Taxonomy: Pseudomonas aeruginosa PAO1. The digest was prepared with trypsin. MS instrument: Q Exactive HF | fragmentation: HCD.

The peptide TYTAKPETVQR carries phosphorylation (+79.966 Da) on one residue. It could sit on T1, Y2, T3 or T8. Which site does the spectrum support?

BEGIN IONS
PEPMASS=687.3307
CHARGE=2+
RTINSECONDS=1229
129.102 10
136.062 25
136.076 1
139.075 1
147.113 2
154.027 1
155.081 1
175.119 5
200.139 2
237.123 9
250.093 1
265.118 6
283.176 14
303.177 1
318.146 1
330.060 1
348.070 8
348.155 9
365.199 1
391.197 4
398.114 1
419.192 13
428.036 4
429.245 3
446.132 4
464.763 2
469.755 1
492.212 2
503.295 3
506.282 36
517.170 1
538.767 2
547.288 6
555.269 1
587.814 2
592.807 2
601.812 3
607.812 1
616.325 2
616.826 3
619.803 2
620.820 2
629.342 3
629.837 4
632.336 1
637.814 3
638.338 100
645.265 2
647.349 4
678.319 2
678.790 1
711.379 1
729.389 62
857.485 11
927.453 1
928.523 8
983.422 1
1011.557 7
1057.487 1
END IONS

The location is T3: TYT[+79.9663]AKPETVQR. Judged by b2 at 265.118 and y9^2 at 555.269, the fit is to T3 and not to Y2. Checked against b2 at 265.118 and y9^2 at 555.269: T3 fits, no fit for T1. T3 fits y6 at 729.389, y7 at 857.485 and y8 at 928.523; the alternative, T8, fails to.

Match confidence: 99%
Fragment annotation: immonium Y 136.08 | y1 175.12 | internal AK 200.14 | a2 237.12 | b2 265.12 | y2 303.18 | b3-H3PO4 348.16 | y6^2 365.20 | b4-H3PO4 419.19 | y7^2 429.25 | b3 446.13 | y8^2 464.76 | y4 503.30 | y9-H3PO4^2 506.28 | b4 517.17 | b5-H3PO4 547.29 | y9^2 555.27 | y10-H3PO4^2 587.81 | y5 632.34 | p-H3PO4^2 638.34 | b5 645.27 | p-H2O^2 678.32 | y6-H2O 711.38 | y6 729.39 | y7 857.49 | y8 928.52 | y9-H3PO4 1011.56